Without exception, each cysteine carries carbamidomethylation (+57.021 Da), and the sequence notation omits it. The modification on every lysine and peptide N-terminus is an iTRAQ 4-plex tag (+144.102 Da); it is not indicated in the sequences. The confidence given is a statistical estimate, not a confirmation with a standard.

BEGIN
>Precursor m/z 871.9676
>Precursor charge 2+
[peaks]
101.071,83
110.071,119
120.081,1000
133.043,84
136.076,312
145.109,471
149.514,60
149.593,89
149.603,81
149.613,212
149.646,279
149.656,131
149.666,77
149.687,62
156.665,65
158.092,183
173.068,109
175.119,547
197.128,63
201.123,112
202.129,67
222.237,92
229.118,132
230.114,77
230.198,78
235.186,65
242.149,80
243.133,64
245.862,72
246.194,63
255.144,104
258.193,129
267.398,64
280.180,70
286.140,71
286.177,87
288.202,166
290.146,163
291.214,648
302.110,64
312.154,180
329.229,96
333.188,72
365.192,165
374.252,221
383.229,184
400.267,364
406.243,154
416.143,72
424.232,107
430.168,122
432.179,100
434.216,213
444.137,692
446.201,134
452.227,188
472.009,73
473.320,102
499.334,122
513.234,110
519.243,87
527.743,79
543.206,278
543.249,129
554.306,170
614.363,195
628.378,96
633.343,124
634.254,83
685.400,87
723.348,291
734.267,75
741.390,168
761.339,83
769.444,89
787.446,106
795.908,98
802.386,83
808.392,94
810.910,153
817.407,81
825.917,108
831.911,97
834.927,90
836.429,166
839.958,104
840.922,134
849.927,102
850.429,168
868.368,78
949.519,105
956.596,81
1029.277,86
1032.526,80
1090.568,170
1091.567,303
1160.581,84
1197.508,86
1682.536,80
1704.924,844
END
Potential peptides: {"GYSVGDLLQEVM[Oxidation]K": 0.90}
Monoisotopic mass: 1741.9164 Da
Precursor mass error: +2.4 ppm
Explained intensity: 21%
Bonds covered: 7 of 12
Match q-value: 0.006
Residues whose order the peaks leave open: V4-D6, Q9-M12
Fragment matches:
- Q immonium, 101.071
- Y immonium, 136.076
- whole tag, 145.109
- b1+, 202.129
- y1+, 291.214
- b2+, 365.192
- y2-CH4SO+, 374.252
- a3+, 424.232
- b3-H2O+, 434.216
- b3+, 452.227
- y3-CH4SO+, 473.320
- b6+, 723.348
- b7+, 836.429
- b8+, 949.519
- y7-CH4SO+, 956.596

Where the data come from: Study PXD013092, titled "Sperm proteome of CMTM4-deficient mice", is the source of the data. The sample originates from Mus musculus. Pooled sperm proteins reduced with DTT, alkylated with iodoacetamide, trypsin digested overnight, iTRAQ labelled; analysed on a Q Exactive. Conditions of this sample: material: sperm; itraq mix: Cmtm4 knockout and wild type. The proteins underwent trypsin digestion. Instrument | Q Exactive.